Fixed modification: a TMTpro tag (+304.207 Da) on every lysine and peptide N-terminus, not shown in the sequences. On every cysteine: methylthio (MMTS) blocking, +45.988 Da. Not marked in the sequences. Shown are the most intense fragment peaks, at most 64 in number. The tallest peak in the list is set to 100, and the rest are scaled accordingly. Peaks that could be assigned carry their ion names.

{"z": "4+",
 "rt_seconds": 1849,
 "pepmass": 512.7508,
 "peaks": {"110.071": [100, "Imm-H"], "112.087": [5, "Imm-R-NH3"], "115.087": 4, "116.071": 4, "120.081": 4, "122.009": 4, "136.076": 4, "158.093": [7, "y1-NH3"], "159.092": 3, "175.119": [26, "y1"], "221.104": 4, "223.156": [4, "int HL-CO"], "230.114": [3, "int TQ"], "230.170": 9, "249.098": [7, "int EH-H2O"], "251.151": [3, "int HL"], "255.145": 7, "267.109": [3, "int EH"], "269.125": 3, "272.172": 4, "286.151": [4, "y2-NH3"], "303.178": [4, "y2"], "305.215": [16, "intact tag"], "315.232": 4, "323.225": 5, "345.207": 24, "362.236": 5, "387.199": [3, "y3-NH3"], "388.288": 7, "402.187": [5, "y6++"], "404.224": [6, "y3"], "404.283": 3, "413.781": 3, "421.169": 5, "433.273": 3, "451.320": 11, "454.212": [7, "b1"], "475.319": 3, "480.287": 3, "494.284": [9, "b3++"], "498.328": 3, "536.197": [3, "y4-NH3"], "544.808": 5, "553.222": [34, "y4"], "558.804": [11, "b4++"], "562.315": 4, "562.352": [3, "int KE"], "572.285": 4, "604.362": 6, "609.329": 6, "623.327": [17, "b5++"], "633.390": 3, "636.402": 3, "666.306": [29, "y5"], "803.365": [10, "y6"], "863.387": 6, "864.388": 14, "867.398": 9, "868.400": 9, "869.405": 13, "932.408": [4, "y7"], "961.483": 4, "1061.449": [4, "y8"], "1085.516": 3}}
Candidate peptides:
#1 CTKEEHLCTQR | very strong
PTMs: only the fixed ones | Molecular formula: C71[13C]14H144N20[15N]4O25S4 | Intensity explained: 60% | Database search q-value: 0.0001 | Protein match: Isoform 2 of Tropomyosin alpha-3 chain (TPM3, P06753-2) | Order not shown by the fragments: T2-K3

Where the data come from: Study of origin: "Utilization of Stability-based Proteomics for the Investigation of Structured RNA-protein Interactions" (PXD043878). The sample was obtained from Homo sapiens. Sample details: strain: LNCaP; material: nuclear lysate. Cleavage enzyme: trypsin. Fragmentation was carried out by HCD, with Orbitrap Exploris 480 as the instrument.